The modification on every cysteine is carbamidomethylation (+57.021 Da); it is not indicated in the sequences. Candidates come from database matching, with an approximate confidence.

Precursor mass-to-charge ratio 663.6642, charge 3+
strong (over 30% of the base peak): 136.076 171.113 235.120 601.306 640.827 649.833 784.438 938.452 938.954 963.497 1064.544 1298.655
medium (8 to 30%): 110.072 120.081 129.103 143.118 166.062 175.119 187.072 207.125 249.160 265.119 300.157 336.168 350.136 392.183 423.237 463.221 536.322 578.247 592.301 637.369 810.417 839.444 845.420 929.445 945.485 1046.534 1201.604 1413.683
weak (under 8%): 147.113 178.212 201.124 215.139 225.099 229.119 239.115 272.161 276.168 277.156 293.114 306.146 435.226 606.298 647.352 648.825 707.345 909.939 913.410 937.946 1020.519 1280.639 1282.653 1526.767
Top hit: no reliable match
Observed mass: 1987.971 Da

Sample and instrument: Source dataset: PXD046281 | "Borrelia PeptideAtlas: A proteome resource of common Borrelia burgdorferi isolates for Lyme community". Sampled organism(s): Borreliella burgdorferi. Sample details: run type: fraction series; strain: B31-5A4; extract: total proteome, high pH reversed-phase fractionation; fraction: fraction 12.